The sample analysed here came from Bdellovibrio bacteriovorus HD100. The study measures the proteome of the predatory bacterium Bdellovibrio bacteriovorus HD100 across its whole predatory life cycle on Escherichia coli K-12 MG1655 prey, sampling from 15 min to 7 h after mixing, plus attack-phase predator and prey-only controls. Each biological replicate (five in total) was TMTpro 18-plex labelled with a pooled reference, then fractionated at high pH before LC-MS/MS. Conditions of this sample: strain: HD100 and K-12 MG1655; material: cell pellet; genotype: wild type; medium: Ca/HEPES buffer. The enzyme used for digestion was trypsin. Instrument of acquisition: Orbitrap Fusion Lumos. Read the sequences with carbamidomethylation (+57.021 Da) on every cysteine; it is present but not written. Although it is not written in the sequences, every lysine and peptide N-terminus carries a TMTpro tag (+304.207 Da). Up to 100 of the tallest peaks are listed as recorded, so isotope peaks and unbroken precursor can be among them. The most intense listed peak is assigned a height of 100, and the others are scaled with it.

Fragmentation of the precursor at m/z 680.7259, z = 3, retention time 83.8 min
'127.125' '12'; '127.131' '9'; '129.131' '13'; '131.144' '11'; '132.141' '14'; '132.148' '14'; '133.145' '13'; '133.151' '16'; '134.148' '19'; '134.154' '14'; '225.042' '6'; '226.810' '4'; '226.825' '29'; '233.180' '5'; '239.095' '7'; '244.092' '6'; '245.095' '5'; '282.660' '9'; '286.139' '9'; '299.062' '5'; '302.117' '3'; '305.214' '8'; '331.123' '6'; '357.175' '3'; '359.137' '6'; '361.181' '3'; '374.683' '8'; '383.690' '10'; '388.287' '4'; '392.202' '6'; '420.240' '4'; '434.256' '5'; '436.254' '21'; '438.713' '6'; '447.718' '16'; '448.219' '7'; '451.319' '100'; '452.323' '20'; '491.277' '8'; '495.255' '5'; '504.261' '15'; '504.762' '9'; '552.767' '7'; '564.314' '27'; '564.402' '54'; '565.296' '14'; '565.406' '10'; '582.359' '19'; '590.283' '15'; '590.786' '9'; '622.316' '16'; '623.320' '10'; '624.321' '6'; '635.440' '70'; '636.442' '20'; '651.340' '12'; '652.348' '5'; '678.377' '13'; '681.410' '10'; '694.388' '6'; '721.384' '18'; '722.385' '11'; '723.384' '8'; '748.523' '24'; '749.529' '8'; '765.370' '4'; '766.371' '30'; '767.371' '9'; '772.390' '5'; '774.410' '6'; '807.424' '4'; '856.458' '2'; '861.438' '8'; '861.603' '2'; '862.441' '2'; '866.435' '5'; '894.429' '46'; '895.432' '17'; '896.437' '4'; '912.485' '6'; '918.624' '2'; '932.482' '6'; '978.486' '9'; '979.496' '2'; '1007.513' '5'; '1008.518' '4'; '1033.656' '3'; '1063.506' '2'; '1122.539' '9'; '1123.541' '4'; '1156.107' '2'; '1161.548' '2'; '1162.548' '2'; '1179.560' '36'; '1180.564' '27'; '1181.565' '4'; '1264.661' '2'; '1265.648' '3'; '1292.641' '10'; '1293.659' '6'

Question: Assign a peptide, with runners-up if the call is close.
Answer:
1. MQSDQLDGLIALK	99%

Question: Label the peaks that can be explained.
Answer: [(451.319, "y1 +K"), (564.402, "y2 +L"), (635.440, "y3 +A"), (748.523, "y4 +I"), (861.603, "y5 +L"), (918.624, "y6 +G"), (1033.656, "y7 +D"), (436.254, "b1 +M"), (564.314, "b2 +Q"), (651.340, "b3 +S"), (766.371, "b4 +D"), (894.429, "b5 +Q"), (1007.513, "b6 +L"), (1122.539, "b7 +D"), (1179.560, "b8 +G"), (1292.641, "b9 +L"), (1161.548, "b8-H2O"), (866.435, "a5"), (244.092, "int. DQ"), (286.139, "int. LDG"), (331.123, "int. QSD"), (357.175, "int. DQL"), (305.214, "cleaved tag"), (127.125, "reporter ion"), (127.131, "reporter ion"), (129.131, "reporter ion"), (131.144, "reporter ion"), (132.141, "reporter ion"), (132.148, "reporter ion"), (133.145, "reporter ion"), (133.151, "reporter ion"), (134.148, "reporter ion"), (134.154, "reporter ion"), (452.323, "y1 isotope"), (565.406, "y2 isotope"), (636.442, "y3 isotope"), (652.348, "b3 isotope"), (749.529, "y4 isotope"), (767.371, "b4 isotope"), (895.432, "b5 isotope"), (896.437, "b5 2nd isotope"), (1008.518, "b6 isotope"), (1123.541, "b7 isotope"), (1162.548, "b8-H2O isotope"), (1180.564, "b8 isotope"), (1181.565, "b8 2nd isotope")]

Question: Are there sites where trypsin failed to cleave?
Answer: Zero missed sites.

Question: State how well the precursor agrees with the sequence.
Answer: Computed m/z 680.7267, giving -1.1 ppm error.

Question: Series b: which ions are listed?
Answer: b1, b2, b3, b4, b5, b6, b7, b8 and b9.